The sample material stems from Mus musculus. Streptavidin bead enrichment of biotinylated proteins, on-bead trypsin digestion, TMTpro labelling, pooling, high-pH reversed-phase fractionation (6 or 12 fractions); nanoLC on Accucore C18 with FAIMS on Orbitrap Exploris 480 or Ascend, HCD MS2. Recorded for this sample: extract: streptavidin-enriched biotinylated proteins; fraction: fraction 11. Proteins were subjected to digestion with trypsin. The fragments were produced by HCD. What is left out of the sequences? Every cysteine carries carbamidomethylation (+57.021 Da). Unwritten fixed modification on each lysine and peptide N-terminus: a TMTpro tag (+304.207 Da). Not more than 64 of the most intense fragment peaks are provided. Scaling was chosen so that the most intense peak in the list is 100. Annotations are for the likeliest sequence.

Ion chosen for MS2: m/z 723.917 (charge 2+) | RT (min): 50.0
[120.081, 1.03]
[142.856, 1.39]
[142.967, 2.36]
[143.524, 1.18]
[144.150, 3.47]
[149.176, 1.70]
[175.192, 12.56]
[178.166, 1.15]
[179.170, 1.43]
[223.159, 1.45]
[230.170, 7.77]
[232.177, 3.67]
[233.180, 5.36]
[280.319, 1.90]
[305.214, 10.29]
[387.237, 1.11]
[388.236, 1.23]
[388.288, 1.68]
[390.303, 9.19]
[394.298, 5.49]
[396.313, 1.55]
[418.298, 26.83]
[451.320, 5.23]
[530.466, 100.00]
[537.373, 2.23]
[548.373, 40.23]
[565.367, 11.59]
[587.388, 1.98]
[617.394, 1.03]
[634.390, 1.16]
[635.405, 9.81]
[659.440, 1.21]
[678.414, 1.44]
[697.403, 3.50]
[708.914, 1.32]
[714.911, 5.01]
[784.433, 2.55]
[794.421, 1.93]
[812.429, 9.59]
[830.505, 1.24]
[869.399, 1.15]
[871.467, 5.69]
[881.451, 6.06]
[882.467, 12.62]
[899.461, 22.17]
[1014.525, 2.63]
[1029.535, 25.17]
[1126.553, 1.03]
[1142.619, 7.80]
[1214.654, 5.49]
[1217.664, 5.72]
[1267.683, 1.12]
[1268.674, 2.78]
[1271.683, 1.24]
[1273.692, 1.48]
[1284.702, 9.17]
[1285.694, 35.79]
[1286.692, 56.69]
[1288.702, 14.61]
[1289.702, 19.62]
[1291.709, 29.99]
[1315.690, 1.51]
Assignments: 120.081 -> imm. F, 305.214 -> whole tag, 390.303 -> a1, 418.298 -> b1, 451.320 -> y1, 537.373 -> a2, 548.373 -> y2, 565.367 -> b2, 617.394 -> y3-H2O, 635.405 -> y3, 697.403 -> a3, 714.911 -> precursor-H2O 2+, 784.433 -> a4, 794.421 -> b4-H2O, 812.429 -> b4, 871.467 -> a5, 881.451 -> b5-H2O, 882.467 -> y5, 899.461 -> b5, 1029.535 -> y6
Best hit: LFCSSPK
Probability correct: 0.95
Elemental formula: C53[13C]14H109N11[15N]4O17S
Calculated monoisotopic mass: 1445.8198 Da
Intensity explained: 37%
Specificity: one end was not made by the enzyme
Residues the ladder does not order: C3-S4